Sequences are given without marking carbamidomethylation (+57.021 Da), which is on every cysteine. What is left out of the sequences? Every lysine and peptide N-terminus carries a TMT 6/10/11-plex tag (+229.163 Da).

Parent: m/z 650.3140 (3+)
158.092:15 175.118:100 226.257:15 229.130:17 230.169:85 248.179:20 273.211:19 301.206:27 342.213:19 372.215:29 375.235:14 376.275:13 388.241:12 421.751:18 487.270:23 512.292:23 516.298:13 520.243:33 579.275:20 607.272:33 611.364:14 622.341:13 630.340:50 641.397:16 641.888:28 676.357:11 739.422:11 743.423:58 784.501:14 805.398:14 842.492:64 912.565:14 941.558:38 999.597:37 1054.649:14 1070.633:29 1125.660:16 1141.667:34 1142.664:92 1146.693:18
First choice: MVSEEM(ox)EEQVHSIR
ID confidence: 99%
Runners-up: none
Mods: oxidation on M6
Mass error: -1.6 ppm
Matched intensity: 25%
Backbone bonds with an ion: 7 of 13
Protein match: Kinesin-like protein KIF2C (KIF2C, Q99661)
Position in protein: 164-177
Protein's organism: Homo sapiens
Stretches of unproven order: M1-E4, M6-E8, S12-I13
Assigned peaks: y1 175.118, y3 375.235, y4 512.292, y5 611.364, y6 739.422, b4 676.357, b5 805.398, y1-NH3 158.092, intact tag 230.169

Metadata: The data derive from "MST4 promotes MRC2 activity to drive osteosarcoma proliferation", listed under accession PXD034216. Sampled organism(s): Homo sapiens. Sample conditions: strain: SaOS-2; material: osteosarcoma cells; tmt mix: MST4 overexpression and empty vector control, three replicates each. Peptides were generated by digestion with trypsin. Note that the data were acquired on Orbitrap Fusion with HCD fragmentation.